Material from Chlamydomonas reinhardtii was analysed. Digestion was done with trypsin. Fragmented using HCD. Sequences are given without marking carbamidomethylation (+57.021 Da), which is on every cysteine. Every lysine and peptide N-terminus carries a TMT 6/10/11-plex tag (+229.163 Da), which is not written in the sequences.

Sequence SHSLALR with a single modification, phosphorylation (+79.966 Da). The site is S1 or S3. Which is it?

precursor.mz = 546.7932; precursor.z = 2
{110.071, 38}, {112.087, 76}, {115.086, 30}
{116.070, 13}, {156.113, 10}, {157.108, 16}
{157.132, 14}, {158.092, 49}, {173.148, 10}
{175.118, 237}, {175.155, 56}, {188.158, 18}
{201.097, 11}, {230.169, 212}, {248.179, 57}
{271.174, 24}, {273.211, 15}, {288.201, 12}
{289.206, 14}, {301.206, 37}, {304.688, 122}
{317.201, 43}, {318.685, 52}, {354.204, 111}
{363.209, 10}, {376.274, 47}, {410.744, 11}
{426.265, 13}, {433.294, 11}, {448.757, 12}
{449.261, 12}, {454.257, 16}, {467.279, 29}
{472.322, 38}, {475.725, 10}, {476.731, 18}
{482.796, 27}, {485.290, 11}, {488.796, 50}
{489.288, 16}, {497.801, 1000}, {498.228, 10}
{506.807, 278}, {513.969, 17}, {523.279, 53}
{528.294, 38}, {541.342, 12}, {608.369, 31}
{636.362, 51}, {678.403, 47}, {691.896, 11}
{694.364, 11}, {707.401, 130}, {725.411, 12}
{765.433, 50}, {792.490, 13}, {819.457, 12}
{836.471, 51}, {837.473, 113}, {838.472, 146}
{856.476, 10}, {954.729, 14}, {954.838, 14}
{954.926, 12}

A fit to b_1 at 317.201 and b_2 at 454.257 is obtained with S3 and not with S1. site: S3 | peptide: SHS(+79.97)LALR.

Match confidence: 99%
Fragment ions: 110.071 imm. H, 112.087 imm. R-NH3, 157.108 y_1-H2O, 158.092 y_1-NH3, 175.118 y_1, 230.169 intact tag, 271.174 y_2-NH3, 288.201 y_2, 289.206 a_1, 317.201 b_1, 318.685 b_4-H3PO4²⁺, 354.204 b_5-H3PO4²⁺, 410.744 b_6-H3PO4²⁺, 426.265 a_2, 454.257 b_2, 472.322 y_4, 497.801 precursor-H3PO4²⁺, 523.279 b_3-H3PO4, 541.342 y_5-H3PO4, 636.362 b_4-H3PO4, 678.403 y_6-H3PO4, 707.401 b_5-H3PO4